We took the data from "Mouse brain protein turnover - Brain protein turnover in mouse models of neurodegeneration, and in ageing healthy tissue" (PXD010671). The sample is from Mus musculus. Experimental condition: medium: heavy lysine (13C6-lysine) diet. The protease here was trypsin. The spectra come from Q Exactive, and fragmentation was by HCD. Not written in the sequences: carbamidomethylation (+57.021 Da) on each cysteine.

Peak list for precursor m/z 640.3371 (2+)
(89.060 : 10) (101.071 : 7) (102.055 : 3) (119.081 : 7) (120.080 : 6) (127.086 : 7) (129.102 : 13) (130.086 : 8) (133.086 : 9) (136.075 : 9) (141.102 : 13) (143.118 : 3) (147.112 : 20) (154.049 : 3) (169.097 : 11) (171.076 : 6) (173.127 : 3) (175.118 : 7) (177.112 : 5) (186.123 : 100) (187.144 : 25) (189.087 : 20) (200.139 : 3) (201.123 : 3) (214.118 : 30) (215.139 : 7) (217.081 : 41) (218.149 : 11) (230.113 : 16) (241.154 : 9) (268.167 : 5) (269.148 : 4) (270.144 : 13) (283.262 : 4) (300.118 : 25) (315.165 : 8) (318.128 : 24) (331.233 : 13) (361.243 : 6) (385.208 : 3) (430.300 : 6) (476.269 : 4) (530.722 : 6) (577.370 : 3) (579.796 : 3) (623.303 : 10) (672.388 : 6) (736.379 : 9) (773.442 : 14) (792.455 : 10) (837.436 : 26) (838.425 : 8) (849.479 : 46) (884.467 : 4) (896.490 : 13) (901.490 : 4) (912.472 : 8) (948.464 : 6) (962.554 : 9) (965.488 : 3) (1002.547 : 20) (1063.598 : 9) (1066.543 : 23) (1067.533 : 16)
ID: NVTQTLM[+15.9949]DTLK 0.90
PTMs: oxidation on M7; Formula: C53H94N14O20S; Mass error: +8.4 ppm; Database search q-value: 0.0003; Source protein: Rab3 GTPase-activating protein non-catalytic subunit (Rab3gap2, Q8BMG7); Order not fixed by the main ion series: N1-V2, T9-L10
Peak identities: 101.071 [immonium Q] | 129.102 [y1-H2O] | 130.086 [y1-NH3] | 147.112 [y1] | 186.123 [a2] | 214.118 [b2] | 315.165 [b3] | 361.243 [y3] | 476.269 [y4] | 623.303 [y5] | 672.388 [y6-CH4SO] | 736.379 [y6] | 773.442 [y7-CH4SO] | 837.436 [y7] | 901.490 [y8-CH4SO] | 948.464 [y8-NH3] | 965.488 [y8] | 1002.547 [y9-CH4SO] | 1066.543 [y9]
Probably co-isolated: SETLGSQFVLAK [z=2] - 217.081 [b2] | 218.149 [y2] | 318.128 [b3] | 331.233 [y3] | 430.300 [y4] | 577.370 [y5] | 792.455 [y7] | 849.479 [y8]